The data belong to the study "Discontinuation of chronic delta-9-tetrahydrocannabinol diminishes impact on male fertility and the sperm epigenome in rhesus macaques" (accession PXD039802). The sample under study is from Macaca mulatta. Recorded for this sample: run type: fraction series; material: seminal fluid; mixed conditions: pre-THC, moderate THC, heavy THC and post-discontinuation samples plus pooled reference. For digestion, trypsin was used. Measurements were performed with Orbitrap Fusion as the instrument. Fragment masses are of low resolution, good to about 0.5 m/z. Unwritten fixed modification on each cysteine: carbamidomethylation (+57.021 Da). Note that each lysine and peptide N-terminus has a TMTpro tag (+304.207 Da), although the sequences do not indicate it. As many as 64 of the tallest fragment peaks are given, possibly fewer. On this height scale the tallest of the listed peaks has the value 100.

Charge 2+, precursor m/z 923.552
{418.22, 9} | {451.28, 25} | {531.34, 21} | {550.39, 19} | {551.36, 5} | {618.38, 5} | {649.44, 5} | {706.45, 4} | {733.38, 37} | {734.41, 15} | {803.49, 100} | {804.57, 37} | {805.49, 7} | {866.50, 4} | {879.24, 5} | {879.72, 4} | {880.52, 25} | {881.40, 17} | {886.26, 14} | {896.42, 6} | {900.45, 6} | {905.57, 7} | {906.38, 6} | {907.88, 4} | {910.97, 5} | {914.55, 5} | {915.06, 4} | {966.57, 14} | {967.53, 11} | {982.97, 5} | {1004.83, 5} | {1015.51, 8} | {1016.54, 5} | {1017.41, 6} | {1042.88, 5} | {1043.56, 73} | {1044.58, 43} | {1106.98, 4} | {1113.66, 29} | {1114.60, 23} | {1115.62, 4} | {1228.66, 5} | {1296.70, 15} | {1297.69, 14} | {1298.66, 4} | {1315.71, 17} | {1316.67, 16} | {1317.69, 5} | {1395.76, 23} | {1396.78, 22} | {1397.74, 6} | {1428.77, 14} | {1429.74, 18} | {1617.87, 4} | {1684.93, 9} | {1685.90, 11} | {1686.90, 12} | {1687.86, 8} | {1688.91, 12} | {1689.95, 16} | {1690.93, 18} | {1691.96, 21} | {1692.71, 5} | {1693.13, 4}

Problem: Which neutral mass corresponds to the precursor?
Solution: With 1.00728 as the proton mass, (m/z − 1.00728) × 2 = 1845.089 Da.

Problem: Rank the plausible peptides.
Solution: LISDFYPGVVK [99%]

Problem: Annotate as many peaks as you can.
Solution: 418.22 b1+ | 451.28 y1+ | 531.34 b2+ | 550.39 y2+ | 551.36 y2+ iso1 | 618.38 b3+ | 649.44 y3+ | 706.45 y4+ | 733.38 b4+ | 734.41 b4+ iso1 | 803.49 y5+ | 804.57 y5+ iso1 | 880.52 b5+ | 881.40 b5+ iso1 | 914.55 precursor-H2O++ | 966.57 y6+ | 1043.56 b6+ | 1044.58 b6+ iso1 | 1113.66 y7+ | 1114.60 y7+ iso1 | 1228.66 y8+ | 1296.70 b9+ | 1315.71 y9+ | 1316.67 y9+ iso1 | 1395.76 b10+ | 1396.78 b10+ iso1 | 1428.77 y10+

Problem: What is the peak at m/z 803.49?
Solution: m/z 803.49 is labelled y5+, which refers to the last 5 residues (PGVVK), charge 1+.

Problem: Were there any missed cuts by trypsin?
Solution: Missed sites: 0.

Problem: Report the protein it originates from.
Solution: Ig-like domain-containing protein (F7GMK4), residues 167 to 177 (other genes whose proteins hold it: 4).